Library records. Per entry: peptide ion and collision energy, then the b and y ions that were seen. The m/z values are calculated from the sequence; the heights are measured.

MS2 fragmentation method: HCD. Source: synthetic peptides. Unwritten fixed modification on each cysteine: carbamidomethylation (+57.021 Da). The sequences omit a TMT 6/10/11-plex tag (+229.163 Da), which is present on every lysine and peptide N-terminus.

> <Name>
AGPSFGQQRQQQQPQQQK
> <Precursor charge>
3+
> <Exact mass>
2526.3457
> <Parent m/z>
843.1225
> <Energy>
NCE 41
mz            norm. int.    assignment
120.08        7.00          imm F
301.21        64.01         b1
358.23        47.00         b2
376.28        72.02         y1
429.26        7.00          y5++
504.33        43.99         y2
542.31        33.01         b4
579.81        14.00         b9++
632.39        33.01         y3
689.38        31.01         b5
707.87        11.00         b11++
746.40        20.00         b6
760.45        13.00         y4
763.42        12.00         y10++
771.90        13.00         b12++
835.93        22.00         b13++
857.50        100.00        y5
874.46        31.01         b7
919.99        7.00          y13++
948.49        9.00          b15++
1002.52       14.00         b8
1012.52       6.00          b16++
1076.55       6.00          b17++
1085.57       7.00          y16++
1113.62       11.00         y7
1114.08       12.00         y17++

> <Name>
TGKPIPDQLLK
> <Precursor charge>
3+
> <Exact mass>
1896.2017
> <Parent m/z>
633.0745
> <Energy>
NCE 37
mz            norm. int.    assignment
331.22        8.00          b1
373.25        34.01         b3++
376.28        42.99         y1
388.24        4.00          b2
421.78        11.00         b4++
471.79        6.00          y6++
478.32        85.99         b5++
489.36        39.99         y2
526.85        1.00          b6++
584.36        100.00        b7++
602.44        20.00         y3
648.39        32.01         b8++
704.93        20.00         b9++
730.50        42.99         y4
745.50        13.00         b3
755.49        3.00          y9++
761.47        9.00          b10++
784.00        8.00          y10++
842.55        3.00          b4
845.53        10.00         y5
942.58        60.99         y6
955.63        11.00         b5
1055.67       2.00          y7
1152.72       14.00         y8
1167.71       4.00          b7
1295.77       2.00          b8
1408.86       1.00          b9

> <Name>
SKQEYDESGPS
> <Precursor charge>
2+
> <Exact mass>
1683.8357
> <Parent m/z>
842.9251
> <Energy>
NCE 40
mz            norm. int.    assignment
203.10        77.98         y2
260.12        10.00         y3
317.20        8.00          b1
547.82        9.00          b5++
605.33        100.00        b6++
669.85        27.00         b7++
674.46        9.00          b2
713.37        13.00         b8++
741.88        7.00          b9++
802.52        6.00          b3
931.56        10.00         b4
1209.65       15.00         b6
1338.69       4.00          b7
1425.73       3.00          b8
1482.75       3.00          b9

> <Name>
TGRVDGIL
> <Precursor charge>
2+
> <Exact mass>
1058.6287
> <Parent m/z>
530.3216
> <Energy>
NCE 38
mz            norm. int.    assignment
132.10        8.00          y1
245.19        2.00          y2
322.21        2.00          b4++
331.22        6.00          b1
379.72        100.00        b5++
388.24        2.00          b2
408.23        24.00         b6++
417.23        13.00         y4
464.77        10.00         b7++
729.43        4.00          y7
758.44        1.00          b5
815.46        2.00          b6

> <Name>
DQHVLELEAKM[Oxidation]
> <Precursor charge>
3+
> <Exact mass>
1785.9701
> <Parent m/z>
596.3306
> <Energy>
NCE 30
mz            norm. int.    assignment
166.05        4.00          y1
262.16        1.00          y2++
297.68        2.00          y3++
305.66        100.00        b3++
345.20        11.00         b1
355.20        85.99         b4++
362.20        1.00          y4++
411.74        34.01         b5++
418.74        3.00          y5++
473.26        12.00         b2
476.26        77.98         b6++
523.31        10.00         y2
532.80        15.00         b7++
594.35        14.00         y3
597.32        11.00         b8++
610.31        26.00         b3
632.84        3.00          b9++
709.38        7.00          b4
723.39        10.00         y4
822.47        2.00          b5
836.47        6.00          y5
951.51        3.00          b6
965.52        5.00          y6
1078.60       4.00          y7